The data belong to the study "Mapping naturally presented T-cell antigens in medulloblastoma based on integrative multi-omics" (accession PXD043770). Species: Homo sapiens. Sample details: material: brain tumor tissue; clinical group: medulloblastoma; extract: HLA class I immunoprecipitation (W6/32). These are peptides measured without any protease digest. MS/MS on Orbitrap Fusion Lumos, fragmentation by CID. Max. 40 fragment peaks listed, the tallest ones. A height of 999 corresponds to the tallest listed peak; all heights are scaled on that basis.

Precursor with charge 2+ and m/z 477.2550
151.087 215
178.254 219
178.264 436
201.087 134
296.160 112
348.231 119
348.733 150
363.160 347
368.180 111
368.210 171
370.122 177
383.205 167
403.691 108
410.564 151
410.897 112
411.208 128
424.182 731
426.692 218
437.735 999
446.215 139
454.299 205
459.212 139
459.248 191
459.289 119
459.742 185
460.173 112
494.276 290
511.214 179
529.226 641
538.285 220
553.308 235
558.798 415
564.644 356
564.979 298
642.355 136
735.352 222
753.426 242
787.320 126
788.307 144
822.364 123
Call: AESLAVHNI
Confidence in the match: 90%
Also possible: none close
Formula: C41H68N12O14 | Calculated monoisotopic mass: 952.4978 Da | Error: -2.5 ppm | Bond coverage: 3 of 8 | Protein: NADPH oxidase 2 (CYBB, P04839) | Protein positions: 233-241 | Taxon: Homo sapiens
Identified fragments:
- y3, 383.205
- y5, 553.308
- y7, 753.426
- b2, 201.087
- y7-18^2, 368.210